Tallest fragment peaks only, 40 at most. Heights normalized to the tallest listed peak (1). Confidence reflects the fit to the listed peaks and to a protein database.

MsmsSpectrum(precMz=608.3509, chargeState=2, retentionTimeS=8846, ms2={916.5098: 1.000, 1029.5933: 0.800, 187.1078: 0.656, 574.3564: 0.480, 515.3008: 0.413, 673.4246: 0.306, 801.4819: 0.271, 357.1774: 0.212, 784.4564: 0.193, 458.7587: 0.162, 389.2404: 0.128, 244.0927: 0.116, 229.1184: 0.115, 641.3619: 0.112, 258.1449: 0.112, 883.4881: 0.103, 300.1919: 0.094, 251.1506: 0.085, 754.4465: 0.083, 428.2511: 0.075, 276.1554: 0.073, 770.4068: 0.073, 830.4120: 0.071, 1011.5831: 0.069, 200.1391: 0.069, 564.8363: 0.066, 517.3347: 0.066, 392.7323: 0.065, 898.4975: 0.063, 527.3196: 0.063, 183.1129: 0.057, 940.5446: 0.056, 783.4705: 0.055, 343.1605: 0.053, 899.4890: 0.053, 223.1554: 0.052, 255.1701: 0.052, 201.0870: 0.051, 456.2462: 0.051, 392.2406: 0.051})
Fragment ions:
276.1554  y2 +EK
389.2404  y3 +L
517.3347  y4 +K
574.3564  y5 +G
673.4246  y6 +V
801.4819  y7 +Q
916.5098  y8 +D
458.7587  y8²⁺
1029.5933  y9 +I
515.3008  y9²⁺
564.8363  y10²⁺ +V
187.1078  b2 +SV
300.1919  b3 +I
940.5446  b9
258.1449  y2-H2O
783.4705  y7-H2O
784.4564  y7-NH3
392.2406  y7-H2O²⁺
392.7323  y7-NH3²⁺
898.4975  y8-H2O
899.4890  y8-NH3
1011.5831  y9-H2O
229.1184  int. ID
244.0927  int. DQ
343.1605  int. DQV
357.1774  int. IDQ
428.2511  int. GKLE
456.2462  int. VIDQ
Peptide: SVIDQVGKLEK
Match confidence: near certain
Chemical formula: C53H94N14O18
Monoisotopic mass: 1214.6871 Da
Intensity explained: 87%
Backbone bonds with an ion: 9 of 10
Protein match: Large ribosomal subunit protein uL10 (rplJ, Q8KG17)
Position in protein: 163-173
Organism: Chlorobaculum tepidum
Residues whose order the peaks leave open: E10-K11

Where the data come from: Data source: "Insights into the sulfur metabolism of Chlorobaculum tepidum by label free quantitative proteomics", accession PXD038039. Sample from Chlorobaculum tepidum TLS. Sample conditions: material: whole cell lysate; time: 40 hours post incubation. Proteolysis: trypsin. Fragmentation was carried out by HCD.